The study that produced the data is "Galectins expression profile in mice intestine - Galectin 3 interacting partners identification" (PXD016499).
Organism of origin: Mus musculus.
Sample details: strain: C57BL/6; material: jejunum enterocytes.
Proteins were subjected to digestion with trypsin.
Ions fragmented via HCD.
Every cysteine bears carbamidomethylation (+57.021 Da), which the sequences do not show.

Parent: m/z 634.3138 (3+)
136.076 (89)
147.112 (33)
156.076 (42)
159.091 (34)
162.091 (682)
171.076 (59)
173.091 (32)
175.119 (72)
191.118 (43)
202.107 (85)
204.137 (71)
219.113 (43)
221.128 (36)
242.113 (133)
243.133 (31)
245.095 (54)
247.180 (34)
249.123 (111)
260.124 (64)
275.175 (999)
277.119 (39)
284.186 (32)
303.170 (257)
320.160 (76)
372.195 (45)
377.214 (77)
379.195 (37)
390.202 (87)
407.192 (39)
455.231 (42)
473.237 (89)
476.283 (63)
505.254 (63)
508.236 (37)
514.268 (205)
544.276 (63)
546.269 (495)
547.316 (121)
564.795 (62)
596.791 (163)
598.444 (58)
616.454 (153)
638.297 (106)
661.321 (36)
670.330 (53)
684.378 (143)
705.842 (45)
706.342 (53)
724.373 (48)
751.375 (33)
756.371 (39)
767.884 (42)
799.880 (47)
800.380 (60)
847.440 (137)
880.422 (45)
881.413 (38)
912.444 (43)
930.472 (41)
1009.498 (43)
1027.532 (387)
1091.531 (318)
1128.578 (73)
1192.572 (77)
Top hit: (+26)-IYSTAFTPM(ox)YHAVTTR
Estimated probability: 85%
Close rivals: n/a
Mods: an acetaldehyde adduct on the N-terminus and oxidation on M9 | Error: +0.3 ppm | Cleavages seen: 13 of 15 | From protein: Glutathione reductase, mitochondrial (Gsr, P47791) | Taxon: Mus musculus | Measured neutral mass: 1899.920 Da | Residues the ladder does not order: P8-M9
Ions assigned:
175.119  y1
377.214  y3
476.283  y4
547.316  y5
684.378  y6
847.440  y7
1091.531  y9
546.269  y9 2+
1192.572  y10
596.791  y10 2+
670.330  y11 2+
705.842  y12 2+
756.371  y13 2+
799.880  y14 2+
881.413  y15 2+
303.170  b2
390.202  b3
930.472  y8-CH4SO
1027.532  y9-CH4SO
514.268  y9-CH4SO 2+
1128.578  y10-CH4SO
564.795  y10-CH4SO 2+
661.321  y11-H2O 2+
724.373  y13-CH4SO 2+
767.884  y14-CH4SO 2+
372.195  b3-H2O
473.237  b4-H2O
544.276  b5-H2O
275.175  a2
173.091  int(TA)
191.118  int(AF-CO)
219.113  int(AF)
221.128  int(FT-CO)
242.113  int(STA-H2O)
245.095  int(PM(ox))
249.123  int(FT)
260.124  int(STA)
320.160  int(TAF)
407.192  int(STAF)
136.076  Y immonium
706.342  y12 2+ iso1
800.380  y14 2+ iso1